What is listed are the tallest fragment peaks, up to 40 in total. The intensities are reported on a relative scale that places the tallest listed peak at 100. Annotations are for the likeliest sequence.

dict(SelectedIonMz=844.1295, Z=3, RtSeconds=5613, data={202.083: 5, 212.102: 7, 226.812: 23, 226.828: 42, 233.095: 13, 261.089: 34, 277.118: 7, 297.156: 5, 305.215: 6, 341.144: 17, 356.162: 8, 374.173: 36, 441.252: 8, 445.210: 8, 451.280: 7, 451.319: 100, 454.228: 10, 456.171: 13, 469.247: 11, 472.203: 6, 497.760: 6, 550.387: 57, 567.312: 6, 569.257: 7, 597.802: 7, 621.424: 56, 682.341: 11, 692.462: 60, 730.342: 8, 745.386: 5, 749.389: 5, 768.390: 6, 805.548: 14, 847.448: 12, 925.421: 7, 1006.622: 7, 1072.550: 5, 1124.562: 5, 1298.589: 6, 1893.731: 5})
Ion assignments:
int(NS): 202.083
int(PN): 212.102
a2: 233.095
b2: 261.089
whole tag: 305.215
int(PNE): 341.144
b3-H2O: 356.162
b3: 374.173
y1: 451.319
int(PNEL): 454.228
int(DPNE): 456.171
b4-H2O: 469.247
y2: 550.387
int(PNELL): 567.312
y3: 621.424
y4: 692.462
b7: 730.342
y5: 805.548
y7: 1006.622
b12: 1298.589
Sequence: EMLIADGIDPNELLNSLAAVK[+304.2071]
Conf.: near certain, 99%
Molecular formula: C105[13C]7H189N25[15N]2O36S
Monoisotopic mass: 2529.3685 Da
Error: -0.7 ppm
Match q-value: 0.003
Stretches of unproven order: E1-M2, I4-G7, I8-E12, N15-S16

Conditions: Digest: trypsin. Analysis was carried out on Orbitrap Fusion Lumos.